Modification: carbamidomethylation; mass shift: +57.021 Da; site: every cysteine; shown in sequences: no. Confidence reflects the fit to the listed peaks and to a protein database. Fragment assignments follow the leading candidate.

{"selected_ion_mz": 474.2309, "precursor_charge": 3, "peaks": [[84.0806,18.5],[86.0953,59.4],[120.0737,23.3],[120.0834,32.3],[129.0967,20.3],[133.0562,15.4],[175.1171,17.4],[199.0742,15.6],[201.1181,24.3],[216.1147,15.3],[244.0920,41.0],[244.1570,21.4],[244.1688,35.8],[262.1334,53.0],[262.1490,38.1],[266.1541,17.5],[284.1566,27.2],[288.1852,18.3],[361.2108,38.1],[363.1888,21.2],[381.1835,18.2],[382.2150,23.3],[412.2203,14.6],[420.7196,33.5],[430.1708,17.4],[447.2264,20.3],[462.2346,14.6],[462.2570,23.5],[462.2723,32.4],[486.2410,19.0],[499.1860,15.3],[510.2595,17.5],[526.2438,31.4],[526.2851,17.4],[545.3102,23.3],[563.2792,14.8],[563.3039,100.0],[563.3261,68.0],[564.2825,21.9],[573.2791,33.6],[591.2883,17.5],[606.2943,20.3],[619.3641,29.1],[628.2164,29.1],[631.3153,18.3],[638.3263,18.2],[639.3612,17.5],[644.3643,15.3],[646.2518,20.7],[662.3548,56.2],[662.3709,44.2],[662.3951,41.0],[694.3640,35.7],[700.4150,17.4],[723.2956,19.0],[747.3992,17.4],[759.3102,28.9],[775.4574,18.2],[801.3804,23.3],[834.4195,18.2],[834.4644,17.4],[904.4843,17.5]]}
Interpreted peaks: 361.2108 -> y3, 462.2570 -> y4, 563.3039 -> y5, 662.3709 -> y6, 775.4574 -> y7, 759.3102 -> b7, 644.3643 -> y6-H2O, 499.1860 -> b5-H2O, 628.2164 -> b6-H2O, 84.0806 -> K-NH3 immonium, 86.0953 -> L/I immonium
Suggested sequence: GEDQSELVTTVDK, probability 99%
Mods: none
Formula: C58H97N15O26
Calculated mass: 1419.6729 Da
Precursor mass error: -1.4 ppm
Explained intensity: 24%
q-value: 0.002
Protein: LEM domain-containing protein 2 (LEMD2, Q8NC56)
Species: Homo sapiens

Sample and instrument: Taxonomy: Homo sapiens. Experimental condition: material: induced pluripotent stem cells; strain: 32R1-P32. Proteolysis: trypsin. The data come from TripleTOF 5600.